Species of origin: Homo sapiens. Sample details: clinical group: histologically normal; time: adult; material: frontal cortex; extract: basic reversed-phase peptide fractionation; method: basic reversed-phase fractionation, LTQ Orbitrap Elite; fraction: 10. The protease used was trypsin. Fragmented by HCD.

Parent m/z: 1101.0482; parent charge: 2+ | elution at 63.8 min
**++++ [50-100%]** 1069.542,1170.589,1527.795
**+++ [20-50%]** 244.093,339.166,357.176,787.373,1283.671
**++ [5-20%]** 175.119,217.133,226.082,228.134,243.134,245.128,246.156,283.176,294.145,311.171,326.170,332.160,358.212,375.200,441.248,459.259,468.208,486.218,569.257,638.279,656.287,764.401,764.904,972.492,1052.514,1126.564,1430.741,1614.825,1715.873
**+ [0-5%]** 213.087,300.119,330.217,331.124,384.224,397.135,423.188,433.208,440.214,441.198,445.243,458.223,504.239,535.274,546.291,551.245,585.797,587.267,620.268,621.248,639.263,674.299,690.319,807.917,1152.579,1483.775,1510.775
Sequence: ENLETSPFITPGKPWEEAR - confident, 99%
Theoretical neutral mass: 2200.0800 Da | Precursor error: +0.8 ppm | Matched intensity: 86% | Source protein: Rho GTPase-activating protein 35 (ARHGAP35, Q9NRY4) | Protein positions: 438-456 | Observed mass: 2200.082 Da
Assignments:
* 175.119 = y1
* 217.133 = int. PF-CO
* 226.082 = b2-H2O
* 228.134 = int. NL
* 243.134 = int. LE
* 244.093 = b2
* 245.128 = int. PF
* 246.156 = y2
* 283.176 = int. PGK
* 332.160 = int. SPF
* 339.166 = b3-H2O
* 357.176 = b3
* 358.212 = int. PFI
* 375.200 = y3
* 384.224 = int. TPGK
* 433.208 = int. TSPF
* 445.243 = int. SPFI
* 458.223 = a4
* 459.259 = int. PFIT
* 468.208 = b4-H2O
* 486.218 = b4
* 504.239 = y4
* 535.274 = y9++
* 569.257 = b5-H2O
* 585.797 = y10++
* 587.267 = b5
* 656.287 = b6-H2O
* 674.299 = b6
* 690.319 = y5
* 764.401 = y13++
* 764.904 = y13++ 13C
* 787.373 = y6
* 807.917 = y14++
* 972.492 = y8
* 1052.514 = y9-NH3
* 1069.542 = y9
* 1152.579 = y10-H2O
* 1170.589 = y10
* 1283.671 = y11
* 1430.741 = y12
* 1510.775 = y13-NH3
* 1527.795 = y13
* 1614.825 = y14
* 1715.873 = y15